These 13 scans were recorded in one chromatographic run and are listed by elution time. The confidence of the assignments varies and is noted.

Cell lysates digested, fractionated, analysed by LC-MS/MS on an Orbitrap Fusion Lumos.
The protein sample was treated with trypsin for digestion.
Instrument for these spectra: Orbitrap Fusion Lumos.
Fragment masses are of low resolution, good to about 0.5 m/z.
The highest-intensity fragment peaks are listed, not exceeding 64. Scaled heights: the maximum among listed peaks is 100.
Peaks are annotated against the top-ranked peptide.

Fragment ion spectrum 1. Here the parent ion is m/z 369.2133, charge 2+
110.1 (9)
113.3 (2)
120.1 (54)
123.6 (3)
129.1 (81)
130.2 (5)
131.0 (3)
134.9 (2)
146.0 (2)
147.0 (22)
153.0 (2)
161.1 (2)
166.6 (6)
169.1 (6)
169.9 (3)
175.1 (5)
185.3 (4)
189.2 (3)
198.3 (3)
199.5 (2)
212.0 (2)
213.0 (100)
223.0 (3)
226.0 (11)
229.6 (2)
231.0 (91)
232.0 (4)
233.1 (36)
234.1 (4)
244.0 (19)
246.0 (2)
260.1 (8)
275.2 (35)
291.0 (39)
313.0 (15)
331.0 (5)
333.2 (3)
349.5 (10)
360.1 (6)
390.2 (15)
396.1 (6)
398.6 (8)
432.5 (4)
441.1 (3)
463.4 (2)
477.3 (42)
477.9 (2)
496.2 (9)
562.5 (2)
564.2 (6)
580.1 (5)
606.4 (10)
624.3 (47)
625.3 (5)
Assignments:
y1 +K 147.0
y3 +GS 291.0
y6 +VFS 624.3
y6++ 313.0
b2 +LV 213.0
y1-H2O 129.1
immonium F 120.1
y6 iso1 625.3
Peptide candidates:
1) LVFSGSK (prob. 70%)
2) LFSTAAK (prob. 5%)
More than one peptide fits the precursor and some of the fragments.

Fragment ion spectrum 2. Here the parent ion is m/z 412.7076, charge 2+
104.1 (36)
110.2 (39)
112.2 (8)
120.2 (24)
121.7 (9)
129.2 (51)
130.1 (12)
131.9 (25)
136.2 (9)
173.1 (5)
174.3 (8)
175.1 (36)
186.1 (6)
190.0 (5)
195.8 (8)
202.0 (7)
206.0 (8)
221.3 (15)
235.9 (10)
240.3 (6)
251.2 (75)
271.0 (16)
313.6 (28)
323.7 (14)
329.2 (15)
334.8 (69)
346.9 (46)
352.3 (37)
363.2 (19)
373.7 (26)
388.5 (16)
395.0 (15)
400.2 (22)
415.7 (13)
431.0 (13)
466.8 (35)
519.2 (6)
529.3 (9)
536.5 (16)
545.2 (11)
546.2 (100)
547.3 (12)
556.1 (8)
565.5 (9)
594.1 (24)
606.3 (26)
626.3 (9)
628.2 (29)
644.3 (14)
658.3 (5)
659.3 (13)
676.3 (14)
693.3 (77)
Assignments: none made
Peptide candidates: unassigned

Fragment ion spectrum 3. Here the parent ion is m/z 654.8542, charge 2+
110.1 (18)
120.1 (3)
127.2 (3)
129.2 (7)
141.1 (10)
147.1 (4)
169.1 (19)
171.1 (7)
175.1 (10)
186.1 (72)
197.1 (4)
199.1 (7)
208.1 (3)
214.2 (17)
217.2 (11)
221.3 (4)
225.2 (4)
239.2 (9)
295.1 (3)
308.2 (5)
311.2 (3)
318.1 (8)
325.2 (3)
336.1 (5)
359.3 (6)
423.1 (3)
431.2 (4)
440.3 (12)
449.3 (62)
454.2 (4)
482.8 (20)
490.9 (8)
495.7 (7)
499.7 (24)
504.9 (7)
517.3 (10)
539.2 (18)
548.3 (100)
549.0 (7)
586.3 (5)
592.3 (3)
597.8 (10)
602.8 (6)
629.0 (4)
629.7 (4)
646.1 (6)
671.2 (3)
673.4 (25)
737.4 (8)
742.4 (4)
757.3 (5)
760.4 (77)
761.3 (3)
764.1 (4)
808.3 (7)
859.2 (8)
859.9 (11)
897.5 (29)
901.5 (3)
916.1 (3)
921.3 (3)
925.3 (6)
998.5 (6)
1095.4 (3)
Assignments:
y1 +R 175.1
y3 +AI 359.3
y5 +NL 586.3
y6 +S 673.4
y7 +S 760.4
y8 +H 897.5
y8++ 449.3
y9 +T 998.5
y9++ 499.7
y10++ +P 548.3
y11++ +V 597.8
b2 +NV 214.2
b3 +P 311.2
y7-H2O 742.4
y8-H2O++ 440.3
b2-NH3 197.1
a2 186.1
immonium H 110.1
y7 iso1 761.3
Peptide candidates:
1) NVPTHSSNLAIR (prob. 99%)
Bond coverage: 9 of 11

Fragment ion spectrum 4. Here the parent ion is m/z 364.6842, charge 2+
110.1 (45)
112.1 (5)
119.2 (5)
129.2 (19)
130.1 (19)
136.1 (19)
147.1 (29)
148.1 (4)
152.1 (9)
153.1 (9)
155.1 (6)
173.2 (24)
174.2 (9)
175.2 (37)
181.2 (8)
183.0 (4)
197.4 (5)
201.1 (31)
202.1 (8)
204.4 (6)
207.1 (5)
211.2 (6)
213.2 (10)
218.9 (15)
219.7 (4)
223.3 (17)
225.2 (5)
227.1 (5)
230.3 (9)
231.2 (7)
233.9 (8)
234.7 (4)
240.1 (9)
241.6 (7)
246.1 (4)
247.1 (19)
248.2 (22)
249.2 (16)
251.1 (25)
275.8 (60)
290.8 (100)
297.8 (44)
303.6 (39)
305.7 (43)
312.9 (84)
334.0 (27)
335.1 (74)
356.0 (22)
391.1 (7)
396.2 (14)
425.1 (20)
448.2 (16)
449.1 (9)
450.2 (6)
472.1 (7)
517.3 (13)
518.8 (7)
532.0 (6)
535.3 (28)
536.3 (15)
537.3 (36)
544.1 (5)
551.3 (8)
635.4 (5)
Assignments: none made
Peptide candidates: unidentified

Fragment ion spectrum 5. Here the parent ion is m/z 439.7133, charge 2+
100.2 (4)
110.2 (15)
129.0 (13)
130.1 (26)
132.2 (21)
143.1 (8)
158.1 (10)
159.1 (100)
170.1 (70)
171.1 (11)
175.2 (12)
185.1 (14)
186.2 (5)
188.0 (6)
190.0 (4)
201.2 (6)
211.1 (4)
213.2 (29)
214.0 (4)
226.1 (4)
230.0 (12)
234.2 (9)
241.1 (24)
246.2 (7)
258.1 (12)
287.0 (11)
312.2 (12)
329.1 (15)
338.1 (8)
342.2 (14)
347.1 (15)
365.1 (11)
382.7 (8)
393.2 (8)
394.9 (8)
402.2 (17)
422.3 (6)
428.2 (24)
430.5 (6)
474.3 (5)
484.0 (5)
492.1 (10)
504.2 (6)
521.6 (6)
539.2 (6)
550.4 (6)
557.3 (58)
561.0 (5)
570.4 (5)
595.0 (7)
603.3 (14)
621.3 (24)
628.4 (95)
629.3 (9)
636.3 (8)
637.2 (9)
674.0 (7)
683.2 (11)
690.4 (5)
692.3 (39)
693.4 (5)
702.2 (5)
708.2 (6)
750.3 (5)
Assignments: none made
Peptide candidates: unknown

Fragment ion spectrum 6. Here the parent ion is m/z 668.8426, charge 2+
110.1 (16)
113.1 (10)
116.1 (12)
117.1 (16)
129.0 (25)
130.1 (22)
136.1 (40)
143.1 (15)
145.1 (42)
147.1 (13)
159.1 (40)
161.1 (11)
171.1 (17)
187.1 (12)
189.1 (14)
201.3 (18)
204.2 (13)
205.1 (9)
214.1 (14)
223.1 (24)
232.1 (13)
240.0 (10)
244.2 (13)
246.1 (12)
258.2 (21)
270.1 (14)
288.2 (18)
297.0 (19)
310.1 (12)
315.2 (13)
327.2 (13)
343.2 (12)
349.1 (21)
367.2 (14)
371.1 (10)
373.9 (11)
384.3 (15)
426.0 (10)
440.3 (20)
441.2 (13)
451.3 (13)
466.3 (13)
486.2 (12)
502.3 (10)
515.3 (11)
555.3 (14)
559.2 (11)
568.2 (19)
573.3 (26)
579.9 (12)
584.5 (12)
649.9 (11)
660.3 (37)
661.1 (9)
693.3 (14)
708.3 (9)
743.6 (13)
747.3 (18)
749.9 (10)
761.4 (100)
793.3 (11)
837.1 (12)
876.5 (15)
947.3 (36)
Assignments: none made
Peptide candidates: unidentified

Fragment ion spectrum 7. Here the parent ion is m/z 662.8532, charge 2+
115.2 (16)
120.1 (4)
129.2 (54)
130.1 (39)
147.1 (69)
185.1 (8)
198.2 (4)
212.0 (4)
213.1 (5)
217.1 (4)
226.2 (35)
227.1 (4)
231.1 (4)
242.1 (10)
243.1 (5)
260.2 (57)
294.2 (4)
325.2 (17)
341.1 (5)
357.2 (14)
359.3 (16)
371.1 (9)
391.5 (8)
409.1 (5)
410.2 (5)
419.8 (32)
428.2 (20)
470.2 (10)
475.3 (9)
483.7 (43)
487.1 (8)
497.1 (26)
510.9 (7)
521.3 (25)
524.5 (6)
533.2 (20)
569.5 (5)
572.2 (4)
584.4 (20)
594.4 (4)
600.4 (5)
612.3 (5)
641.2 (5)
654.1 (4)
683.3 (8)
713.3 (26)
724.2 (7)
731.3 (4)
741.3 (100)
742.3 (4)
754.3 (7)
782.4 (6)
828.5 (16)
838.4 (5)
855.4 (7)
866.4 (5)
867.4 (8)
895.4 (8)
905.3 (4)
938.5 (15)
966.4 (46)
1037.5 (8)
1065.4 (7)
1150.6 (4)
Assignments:
y1 +K 147.1
y5 584.4
y6 +E 713.3
y6++ 357.2
y8 +RP 966.4
b5 612.3
b6 +E 741.3
b6++ 371.1
b7 +P 838.4
b7++ 419.8
y1-H2O 129.2
y4-NH3 470.2
b2-H2O 185.1
b4-H2O 497.1
b5-H2O 594.4
b6-NH3 724.2
a8 938.5
a10 1150.6
y3 or b3 359.3
y8++ or b8++ 483.7
b6 iso1 742.3
Peptide candidates:
1) DSRRPEPKPDK (prob. 70%)

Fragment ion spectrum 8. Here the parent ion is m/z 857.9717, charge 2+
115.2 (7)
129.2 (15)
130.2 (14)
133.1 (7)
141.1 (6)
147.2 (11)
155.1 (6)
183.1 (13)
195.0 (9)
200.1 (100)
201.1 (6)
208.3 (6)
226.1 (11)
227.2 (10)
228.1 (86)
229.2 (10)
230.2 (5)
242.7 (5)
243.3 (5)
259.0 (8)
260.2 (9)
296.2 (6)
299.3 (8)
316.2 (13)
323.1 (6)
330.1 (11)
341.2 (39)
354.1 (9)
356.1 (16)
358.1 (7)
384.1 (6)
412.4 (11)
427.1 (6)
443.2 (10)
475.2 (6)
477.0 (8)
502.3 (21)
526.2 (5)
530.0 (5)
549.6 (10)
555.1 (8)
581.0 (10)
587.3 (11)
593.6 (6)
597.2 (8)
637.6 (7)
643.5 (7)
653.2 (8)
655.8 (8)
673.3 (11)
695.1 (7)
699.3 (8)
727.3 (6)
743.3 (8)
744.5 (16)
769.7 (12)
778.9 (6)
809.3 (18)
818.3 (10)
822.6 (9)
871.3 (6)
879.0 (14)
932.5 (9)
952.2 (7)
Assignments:
y1 +K 147.2
y2 +L 260.2
y4 +NQ 502.3
y6 +NK 744.5
y8 +ST 932.5
b2 +NI 228.1
b3 +L 341.2
b4 +A 412.4
y1-H2O 129.2
y2-NH3 243.3
b6-NH3 653.2
a2 200.1
Peptide candidates:
1) NILAEELSTNKNQLK (prob. 99%)
Bond coverage: 8 of 14

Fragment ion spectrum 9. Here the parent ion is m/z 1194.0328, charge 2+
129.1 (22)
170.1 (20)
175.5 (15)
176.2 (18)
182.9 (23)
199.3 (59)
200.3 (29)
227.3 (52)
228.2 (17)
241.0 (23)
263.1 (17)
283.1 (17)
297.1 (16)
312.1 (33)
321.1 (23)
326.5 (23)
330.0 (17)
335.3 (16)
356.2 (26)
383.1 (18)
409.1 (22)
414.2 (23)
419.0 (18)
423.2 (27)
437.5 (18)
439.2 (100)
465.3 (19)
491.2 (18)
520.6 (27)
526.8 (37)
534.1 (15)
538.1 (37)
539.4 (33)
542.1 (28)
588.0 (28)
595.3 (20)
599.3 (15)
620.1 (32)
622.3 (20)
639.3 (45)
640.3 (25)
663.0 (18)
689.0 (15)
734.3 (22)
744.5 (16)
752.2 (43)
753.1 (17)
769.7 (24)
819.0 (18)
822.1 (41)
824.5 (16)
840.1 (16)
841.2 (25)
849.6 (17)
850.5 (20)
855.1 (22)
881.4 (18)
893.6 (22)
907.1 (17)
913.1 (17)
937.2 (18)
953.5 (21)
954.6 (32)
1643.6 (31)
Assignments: none made
Peptide candidates: none found

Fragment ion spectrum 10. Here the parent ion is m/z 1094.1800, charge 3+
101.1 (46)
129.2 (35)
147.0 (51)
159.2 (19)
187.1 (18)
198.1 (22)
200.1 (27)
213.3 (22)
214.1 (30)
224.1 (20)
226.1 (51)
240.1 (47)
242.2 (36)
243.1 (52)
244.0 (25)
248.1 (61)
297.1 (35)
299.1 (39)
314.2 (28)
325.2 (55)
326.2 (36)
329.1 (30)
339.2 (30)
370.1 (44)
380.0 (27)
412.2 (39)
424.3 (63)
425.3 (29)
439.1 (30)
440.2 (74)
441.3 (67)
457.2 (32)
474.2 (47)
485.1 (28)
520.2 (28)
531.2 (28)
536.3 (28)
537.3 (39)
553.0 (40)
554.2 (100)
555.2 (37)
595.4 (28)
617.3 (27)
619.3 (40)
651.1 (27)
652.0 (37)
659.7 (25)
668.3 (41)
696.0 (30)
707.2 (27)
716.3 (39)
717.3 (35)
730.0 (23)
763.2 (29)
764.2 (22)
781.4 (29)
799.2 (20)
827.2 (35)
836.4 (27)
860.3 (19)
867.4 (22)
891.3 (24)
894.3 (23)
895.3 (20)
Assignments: none made
Peptide candidates: no confident match

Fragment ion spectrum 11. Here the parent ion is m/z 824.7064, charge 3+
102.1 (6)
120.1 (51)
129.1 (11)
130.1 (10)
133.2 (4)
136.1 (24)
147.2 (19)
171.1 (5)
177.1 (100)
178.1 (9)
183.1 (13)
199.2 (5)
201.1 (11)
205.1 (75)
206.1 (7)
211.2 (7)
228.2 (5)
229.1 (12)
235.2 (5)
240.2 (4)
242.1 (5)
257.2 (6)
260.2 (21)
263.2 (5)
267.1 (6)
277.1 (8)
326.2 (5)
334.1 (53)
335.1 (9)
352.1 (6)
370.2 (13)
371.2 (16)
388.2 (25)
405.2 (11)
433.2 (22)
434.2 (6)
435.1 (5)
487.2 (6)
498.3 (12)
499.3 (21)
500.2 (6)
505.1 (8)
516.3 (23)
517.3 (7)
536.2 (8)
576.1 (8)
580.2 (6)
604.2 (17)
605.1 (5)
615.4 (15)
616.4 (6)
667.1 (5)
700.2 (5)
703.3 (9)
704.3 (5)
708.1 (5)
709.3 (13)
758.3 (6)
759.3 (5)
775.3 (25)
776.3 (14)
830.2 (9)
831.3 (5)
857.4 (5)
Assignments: none made
Peptide candidates: not identified

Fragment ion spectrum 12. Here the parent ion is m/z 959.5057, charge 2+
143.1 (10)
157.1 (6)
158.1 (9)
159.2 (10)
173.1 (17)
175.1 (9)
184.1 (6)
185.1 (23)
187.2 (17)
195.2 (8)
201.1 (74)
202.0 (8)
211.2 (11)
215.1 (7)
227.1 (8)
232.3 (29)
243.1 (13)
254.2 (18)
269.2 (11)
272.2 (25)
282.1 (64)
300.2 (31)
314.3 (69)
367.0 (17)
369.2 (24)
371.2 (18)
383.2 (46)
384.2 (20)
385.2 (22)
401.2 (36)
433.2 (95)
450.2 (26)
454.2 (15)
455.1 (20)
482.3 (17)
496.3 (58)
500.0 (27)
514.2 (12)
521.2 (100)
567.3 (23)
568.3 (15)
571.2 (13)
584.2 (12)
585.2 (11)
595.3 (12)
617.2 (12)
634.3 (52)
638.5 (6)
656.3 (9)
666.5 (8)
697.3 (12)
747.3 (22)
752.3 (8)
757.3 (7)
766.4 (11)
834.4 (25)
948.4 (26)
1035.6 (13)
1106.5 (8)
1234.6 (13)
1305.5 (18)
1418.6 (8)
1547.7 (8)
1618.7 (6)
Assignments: none made
Peptide candidates: unidentified

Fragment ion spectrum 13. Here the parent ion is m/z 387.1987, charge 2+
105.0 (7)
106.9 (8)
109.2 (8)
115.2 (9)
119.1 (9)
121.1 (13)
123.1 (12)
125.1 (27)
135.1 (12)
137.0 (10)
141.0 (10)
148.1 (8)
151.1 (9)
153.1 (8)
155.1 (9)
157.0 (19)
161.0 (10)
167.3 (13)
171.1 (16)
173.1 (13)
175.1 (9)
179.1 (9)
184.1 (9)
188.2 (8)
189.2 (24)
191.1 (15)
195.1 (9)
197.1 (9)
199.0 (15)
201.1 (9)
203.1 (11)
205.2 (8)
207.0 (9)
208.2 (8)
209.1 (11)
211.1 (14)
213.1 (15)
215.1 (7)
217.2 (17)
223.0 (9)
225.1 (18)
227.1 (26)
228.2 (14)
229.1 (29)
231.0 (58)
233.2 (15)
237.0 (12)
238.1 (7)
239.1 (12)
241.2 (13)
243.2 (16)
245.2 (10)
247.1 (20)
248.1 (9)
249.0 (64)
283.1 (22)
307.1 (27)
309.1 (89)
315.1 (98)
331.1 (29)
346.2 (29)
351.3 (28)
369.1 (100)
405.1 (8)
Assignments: none made
Peptide candidates: none found